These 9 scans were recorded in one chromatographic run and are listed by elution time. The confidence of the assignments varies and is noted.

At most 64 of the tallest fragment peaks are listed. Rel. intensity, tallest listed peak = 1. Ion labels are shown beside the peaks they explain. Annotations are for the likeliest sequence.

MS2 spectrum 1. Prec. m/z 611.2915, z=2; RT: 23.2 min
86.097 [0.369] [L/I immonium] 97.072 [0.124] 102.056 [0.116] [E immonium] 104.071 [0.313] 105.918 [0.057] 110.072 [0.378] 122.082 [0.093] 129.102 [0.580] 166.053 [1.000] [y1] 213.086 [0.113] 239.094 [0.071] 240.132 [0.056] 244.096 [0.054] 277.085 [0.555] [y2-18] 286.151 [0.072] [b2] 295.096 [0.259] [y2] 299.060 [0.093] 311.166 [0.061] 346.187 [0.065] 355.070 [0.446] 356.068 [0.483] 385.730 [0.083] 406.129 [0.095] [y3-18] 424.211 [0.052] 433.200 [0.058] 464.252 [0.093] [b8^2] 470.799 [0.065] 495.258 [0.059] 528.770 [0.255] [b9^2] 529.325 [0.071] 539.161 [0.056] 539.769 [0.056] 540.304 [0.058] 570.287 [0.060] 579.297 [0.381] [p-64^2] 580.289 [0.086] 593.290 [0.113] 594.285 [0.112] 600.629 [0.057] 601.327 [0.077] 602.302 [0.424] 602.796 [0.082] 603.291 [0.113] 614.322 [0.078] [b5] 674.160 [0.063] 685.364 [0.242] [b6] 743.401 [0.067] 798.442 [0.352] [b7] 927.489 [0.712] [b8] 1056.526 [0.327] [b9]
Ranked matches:
1. REKEAALEEM[+15.9949], very likely, 95%
Modified residues: oxidation on M10
Monoisotopic mass: 1220.5707 Da
Error: -1.8 ppm
Bond coverage: 6 of 9
Protein's organism: Homo sapiens
Precursor neutral mass: 1220.568 Da
Stretches of unproven order: R1-E2, K3-A5

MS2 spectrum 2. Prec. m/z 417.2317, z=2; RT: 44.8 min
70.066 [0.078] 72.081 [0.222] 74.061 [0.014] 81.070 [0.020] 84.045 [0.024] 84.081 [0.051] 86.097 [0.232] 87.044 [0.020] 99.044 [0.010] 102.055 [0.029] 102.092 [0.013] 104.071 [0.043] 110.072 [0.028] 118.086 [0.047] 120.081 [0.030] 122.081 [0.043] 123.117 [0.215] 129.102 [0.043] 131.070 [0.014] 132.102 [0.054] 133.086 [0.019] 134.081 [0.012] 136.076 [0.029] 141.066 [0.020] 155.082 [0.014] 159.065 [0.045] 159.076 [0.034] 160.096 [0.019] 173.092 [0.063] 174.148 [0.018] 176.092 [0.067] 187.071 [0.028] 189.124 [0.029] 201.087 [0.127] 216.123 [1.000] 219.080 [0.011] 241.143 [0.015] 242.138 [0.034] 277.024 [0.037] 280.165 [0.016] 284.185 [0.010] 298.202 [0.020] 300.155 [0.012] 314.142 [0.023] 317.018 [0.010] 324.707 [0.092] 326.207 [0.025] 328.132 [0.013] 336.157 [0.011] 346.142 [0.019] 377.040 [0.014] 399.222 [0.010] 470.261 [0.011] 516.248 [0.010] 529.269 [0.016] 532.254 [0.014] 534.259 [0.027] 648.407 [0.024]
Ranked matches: no confident match
Precursor neutral mass: 832.449 Da

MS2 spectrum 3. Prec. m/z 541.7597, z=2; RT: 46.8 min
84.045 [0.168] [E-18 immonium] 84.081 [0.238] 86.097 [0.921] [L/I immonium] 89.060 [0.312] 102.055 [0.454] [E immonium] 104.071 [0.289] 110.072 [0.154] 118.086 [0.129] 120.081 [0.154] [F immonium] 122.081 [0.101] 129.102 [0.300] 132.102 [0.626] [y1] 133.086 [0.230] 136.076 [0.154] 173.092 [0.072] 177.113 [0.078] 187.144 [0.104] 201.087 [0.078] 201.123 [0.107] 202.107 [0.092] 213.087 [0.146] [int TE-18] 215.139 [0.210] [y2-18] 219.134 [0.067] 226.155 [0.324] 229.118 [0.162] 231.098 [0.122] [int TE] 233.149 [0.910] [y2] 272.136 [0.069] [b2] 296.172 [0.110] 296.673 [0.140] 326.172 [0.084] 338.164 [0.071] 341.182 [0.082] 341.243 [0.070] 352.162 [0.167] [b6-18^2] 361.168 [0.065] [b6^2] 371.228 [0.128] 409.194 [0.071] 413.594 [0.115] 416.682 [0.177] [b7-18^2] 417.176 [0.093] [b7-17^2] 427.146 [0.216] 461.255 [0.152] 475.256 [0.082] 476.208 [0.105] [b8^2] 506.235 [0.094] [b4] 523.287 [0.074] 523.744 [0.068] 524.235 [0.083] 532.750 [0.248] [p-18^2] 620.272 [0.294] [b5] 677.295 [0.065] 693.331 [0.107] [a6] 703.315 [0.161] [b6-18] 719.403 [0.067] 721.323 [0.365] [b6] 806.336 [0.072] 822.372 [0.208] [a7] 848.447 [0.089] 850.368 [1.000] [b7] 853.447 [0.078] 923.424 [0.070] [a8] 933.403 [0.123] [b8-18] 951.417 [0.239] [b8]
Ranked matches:
1. RDFSNTETL, very likely, 90%
Modified residues: none
Monoisotopic mass: 1081.5040 Da
Error: +0.8 ppm
Bond coverage: 6 of 8
Protein's organism: Homo sapiens
Precursor neutral mass: 1081.505 Da
Stretches of unproven order: R1-D2, F3-S4

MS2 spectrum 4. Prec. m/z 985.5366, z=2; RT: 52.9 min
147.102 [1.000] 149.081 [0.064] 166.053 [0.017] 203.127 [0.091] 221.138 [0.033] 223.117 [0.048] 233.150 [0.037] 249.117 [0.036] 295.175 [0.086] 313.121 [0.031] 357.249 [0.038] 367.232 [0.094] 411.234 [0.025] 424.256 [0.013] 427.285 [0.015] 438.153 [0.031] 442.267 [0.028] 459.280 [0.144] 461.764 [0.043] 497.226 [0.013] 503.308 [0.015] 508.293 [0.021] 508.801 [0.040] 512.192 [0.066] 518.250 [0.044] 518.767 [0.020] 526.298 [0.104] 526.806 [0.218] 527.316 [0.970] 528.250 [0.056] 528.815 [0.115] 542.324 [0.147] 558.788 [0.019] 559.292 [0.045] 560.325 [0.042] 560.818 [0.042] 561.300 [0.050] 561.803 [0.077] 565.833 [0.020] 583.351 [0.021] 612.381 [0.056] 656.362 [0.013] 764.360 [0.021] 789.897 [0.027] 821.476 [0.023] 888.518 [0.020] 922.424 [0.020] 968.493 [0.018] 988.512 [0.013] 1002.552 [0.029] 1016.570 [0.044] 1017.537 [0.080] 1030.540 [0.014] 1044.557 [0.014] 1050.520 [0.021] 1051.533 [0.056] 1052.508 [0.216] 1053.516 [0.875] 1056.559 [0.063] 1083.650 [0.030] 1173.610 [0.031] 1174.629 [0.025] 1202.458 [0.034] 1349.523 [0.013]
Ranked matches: unidentified
Precursor neutral mass: 1969.059 Da

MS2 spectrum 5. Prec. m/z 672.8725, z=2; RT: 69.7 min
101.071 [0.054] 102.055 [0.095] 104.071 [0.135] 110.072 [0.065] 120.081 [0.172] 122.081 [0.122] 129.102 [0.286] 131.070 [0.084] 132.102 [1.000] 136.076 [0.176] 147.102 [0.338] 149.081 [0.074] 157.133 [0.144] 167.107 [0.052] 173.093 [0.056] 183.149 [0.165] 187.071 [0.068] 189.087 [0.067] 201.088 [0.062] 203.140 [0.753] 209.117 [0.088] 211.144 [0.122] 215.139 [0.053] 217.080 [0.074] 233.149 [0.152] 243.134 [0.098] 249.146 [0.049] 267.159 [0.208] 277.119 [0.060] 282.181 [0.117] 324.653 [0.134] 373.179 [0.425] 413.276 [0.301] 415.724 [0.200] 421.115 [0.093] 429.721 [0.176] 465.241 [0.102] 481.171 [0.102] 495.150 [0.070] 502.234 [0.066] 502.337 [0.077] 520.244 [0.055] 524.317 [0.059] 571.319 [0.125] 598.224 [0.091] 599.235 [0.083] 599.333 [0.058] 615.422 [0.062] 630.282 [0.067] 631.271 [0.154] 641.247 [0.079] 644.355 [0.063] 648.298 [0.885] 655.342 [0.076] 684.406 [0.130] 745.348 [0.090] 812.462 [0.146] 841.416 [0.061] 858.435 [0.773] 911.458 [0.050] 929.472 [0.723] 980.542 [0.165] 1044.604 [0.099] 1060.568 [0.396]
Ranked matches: no confident match
Precursor neutral mass: 1343.730 Da

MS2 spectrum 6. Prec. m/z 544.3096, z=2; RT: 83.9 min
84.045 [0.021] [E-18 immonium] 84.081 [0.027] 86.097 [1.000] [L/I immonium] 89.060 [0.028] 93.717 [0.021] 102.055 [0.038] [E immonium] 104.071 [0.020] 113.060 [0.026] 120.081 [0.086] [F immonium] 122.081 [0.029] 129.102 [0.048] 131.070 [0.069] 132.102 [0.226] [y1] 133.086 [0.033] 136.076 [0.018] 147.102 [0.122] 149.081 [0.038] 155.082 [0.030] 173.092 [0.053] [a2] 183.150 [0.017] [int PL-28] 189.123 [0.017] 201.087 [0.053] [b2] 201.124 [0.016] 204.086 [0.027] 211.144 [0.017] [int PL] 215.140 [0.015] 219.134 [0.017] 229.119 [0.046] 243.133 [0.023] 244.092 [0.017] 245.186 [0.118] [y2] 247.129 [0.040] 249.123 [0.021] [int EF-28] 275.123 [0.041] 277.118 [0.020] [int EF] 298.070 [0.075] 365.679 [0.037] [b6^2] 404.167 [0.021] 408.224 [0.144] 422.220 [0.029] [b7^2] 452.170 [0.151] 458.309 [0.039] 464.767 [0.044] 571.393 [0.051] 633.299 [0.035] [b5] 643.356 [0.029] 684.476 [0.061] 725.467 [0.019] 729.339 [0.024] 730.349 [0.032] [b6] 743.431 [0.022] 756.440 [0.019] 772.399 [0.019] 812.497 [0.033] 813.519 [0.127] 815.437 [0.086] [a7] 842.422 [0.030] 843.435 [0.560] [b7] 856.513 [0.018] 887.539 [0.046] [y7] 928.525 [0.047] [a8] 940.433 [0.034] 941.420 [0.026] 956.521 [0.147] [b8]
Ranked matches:
1. AEFREPLIL, likely, 80%
2. none of these, long shot, 20%
Precursor neutral mass: 1086.605 Da

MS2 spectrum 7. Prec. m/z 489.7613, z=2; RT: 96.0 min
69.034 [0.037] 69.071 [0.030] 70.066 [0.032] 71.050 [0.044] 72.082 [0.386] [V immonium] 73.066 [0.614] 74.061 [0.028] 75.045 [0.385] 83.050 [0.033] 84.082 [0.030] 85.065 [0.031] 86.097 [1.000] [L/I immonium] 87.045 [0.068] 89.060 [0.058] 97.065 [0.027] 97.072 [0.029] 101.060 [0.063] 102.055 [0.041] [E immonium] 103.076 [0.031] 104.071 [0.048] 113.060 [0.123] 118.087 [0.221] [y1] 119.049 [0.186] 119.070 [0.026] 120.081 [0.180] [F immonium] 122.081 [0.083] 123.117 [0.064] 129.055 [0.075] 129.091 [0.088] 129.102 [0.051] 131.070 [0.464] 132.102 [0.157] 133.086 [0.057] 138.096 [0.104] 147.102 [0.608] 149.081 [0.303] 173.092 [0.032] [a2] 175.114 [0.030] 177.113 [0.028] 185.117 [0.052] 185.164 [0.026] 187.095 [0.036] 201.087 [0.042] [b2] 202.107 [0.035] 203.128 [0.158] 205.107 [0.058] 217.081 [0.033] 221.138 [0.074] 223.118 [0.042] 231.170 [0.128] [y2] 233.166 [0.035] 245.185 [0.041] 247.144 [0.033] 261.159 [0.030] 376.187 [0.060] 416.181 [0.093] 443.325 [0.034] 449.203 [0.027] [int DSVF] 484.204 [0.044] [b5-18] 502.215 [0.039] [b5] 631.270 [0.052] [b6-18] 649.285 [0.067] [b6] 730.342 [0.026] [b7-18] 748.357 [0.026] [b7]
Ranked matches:
1. AEDSVFVIV, very likely, 85%
2. none of these, long shot, 15%
Modified residues: none
Monoisotopic mass: 977.5070 Da
Error: +1.1 ppm
Bond coverage: 5 of 8
Protein's organism: Homo sapiens
Precursor neutral mass: 977.508 Da
Stretches of unproven order: A1-E2, D3-V5

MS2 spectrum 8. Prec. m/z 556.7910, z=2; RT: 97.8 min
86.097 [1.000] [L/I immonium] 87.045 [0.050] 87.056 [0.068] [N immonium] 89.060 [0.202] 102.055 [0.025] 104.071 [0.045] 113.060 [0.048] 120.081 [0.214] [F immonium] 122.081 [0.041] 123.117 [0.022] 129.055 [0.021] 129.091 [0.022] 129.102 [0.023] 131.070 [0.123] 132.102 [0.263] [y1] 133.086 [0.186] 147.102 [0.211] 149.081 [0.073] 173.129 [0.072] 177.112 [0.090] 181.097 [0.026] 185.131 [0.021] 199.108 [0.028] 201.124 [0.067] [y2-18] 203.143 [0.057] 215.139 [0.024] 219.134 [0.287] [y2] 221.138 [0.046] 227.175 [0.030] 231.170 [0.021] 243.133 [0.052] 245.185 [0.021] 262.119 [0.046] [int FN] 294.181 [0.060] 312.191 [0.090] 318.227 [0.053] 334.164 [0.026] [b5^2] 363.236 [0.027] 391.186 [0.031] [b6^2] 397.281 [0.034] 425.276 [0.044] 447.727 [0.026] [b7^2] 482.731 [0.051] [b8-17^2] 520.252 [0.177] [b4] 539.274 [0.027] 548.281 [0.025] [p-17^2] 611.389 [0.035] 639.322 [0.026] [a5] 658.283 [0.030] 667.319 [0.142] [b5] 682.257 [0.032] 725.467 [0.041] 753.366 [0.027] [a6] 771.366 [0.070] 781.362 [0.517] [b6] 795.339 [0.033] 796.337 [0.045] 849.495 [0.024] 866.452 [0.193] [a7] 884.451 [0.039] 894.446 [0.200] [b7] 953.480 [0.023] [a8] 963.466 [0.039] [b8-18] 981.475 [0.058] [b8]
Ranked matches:
1. RDTFFNLSL, very likely, 90%
Modified residues: none
Monoisotopic mass: 1111.5662 Da
Error: +1.1 ppm
Bond coverage: 5 of 8
Protein's organism: Homo sapiens
Precursor neutral mass: 1111.567 Da
Stretches of unproven order: R1-F4

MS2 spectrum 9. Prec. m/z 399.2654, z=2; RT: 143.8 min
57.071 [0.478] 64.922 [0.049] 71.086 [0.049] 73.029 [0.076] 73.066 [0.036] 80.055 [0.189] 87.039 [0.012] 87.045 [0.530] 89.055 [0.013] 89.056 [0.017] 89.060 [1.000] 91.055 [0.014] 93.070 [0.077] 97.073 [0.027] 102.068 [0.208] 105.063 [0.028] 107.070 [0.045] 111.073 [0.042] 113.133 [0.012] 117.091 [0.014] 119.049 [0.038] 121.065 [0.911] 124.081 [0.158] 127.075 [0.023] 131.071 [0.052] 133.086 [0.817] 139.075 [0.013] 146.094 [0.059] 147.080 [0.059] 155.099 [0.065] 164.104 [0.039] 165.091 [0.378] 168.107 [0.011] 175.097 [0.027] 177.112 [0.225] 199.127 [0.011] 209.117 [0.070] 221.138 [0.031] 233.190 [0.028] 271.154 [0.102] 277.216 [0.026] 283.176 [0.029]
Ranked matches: no reliable match
Precursor neutral mass: 796.516 Da

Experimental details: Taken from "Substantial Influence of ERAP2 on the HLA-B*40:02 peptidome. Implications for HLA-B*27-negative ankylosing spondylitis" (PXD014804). Sample species: Homo sapiens. The study asks how the aminopeptidase ERAP2 shapes the peptide repertoire presented by HLA-B*40:02, an MHC class I allele linked to ankylosing spondylitis. HLA-B*40:02-bound peptides from wild-type and CRISPR ERAP2-knockout C1R-B*40:02 transfectant cells were compared by label-free quantitative LC-MS/MS, with three independent preparations per cell line. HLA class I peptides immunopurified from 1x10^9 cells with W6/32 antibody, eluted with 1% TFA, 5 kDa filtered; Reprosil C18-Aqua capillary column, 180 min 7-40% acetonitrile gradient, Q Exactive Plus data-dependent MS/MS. Recorded for this sample: strain: HMy2.C1R transfected with HLA-B*40:02; material: B lymphoblastoid cells; extract: HLA class I-bound peptides (W6/32 immunoaffinity, acid elution). The samples were not digested with a protease. Fragmentation type: HCD.